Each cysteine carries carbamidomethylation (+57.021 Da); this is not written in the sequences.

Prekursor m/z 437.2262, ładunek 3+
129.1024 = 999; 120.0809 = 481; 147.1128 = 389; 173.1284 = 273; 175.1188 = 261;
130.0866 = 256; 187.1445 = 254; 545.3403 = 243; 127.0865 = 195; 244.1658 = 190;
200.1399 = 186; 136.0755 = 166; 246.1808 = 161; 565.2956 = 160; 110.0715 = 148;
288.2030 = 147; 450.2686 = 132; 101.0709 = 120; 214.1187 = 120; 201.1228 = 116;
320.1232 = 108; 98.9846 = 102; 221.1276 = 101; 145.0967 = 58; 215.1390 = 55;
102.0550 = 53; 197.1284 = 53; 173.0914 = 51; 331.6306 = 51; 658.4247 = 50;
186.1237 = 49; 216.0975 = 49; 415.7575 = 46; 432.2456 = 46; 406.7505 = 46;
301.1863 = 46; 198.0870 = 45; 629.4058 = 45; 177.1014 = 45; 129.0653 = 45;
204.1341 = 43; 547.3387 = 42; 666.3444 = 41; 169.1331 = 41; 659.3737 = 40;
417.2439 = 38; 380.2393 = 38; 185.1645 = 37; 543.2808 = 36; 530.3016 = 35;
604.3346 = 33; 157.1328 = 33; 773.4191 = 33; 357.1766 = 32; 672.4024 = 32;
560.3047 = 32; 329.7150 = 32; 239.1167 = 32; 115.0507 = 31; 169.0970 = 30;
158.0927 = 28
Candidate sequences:
#1 AKTIDDTDGFVK [confident]
Theoretical neutral mass: 1308.6561 Da
Explained intensity: 44%
Backbone bonds with an ion: 8 of 11
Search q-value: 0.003
Species: Dreissena polymorpha
Measured neutral mass: 1308.657 Da
Residues the ladder does not order: A1-K2, I4-D6
Identified fragments: F immonium at 120.0809; y1-H2O at 129.1024; y1-NH3 at 130.0866; y1 at 147.1128; y3 2+ at 197.1284; b2 at 200.1399; y2 at 246.1808; b3 at 301.1863; int. DGF at 320.1232; y4 at 450.2686; y5 at 565.2956; y6 at 666.3444

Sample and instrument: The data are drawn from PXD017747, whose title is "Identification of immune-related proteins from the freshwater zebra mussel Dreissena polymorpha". This one is from Dreissena polymorpha. The protease here was trypsin. Tandem mass spectra were obtained on Q Exactive HF.